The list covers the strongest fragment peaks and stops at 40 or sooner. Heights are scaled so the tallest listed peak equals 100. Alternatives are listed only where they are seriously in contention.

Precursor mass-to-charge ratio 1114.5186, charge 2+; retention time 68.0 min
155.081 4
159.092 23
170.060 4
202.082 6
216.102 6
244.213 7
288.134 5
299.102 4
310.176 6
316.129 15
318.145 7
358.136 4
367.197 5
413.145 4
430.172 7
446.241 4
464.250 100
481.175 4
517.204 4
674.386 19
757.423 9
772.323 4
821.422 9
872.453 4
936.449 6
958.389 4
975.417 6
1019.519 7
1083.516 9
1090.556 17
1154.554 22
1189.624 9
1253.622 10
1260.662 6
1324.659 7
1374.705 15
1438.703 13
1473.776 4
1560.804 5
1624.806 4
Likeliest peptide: WENSSSVNAVAFDM(+15.99)PIPGYK, 0.99
Formula: C100H146N24O32S; Matched intensity: 94%; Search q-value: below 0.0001; Protein: Alpha-1,4 glucan phosphorylase (EHI_138380, C4M3I0); Position in protein: 244-263
Fragment matches: 310.176 is y2; 367.197 is y3; 464.250 is y4; 674.386 is y6; 821.422 is y7; 936.449 is y8; 1083.516 is y9; 1154.554 is y10; 1253.622 is y11; 1324.659 is y12; 1438.703 is y13; 1624.806 is y15; 316.129 is b2; 430.172 is b3; 517.204 is b4; 975.417 is b9; 446.241 is y4-18; 757.423 is y7-64; 872.453 is y8-64; 1019.519 is y9-64; 1090.556 is y10-64; 1189.624 is y11-64; 1260.662 is y12-64; 1374.705 is y13-64; 1473.776 is y14-64; 1560.804 is y15-64; 413.145 is b3-17; 772.323 is b7-18; 958.389 is b9-17; 288.134 is a2; 155.081 is int. PG; 202.082 is int. NS; 318.145 is int. PGY; 481.175 is int. AFDM(+15.99); 159.092 is imm. W

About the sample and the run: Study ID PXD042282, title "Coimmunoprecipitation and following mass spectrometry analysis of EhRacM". Organism of origin: Entamoeba histolytica HM-1:IMSS. Sample details: strain: HM-1:IMSS; material: trophozoites; genotype: empty vector (pEhEx-HA mock); treatment: DSP crosslinking; medium: BIS medium; extract: anti-HA co-immunoprecipitation eluate. The digestion used trypsin. The instrument used was Orbitrap Fusion Lumos.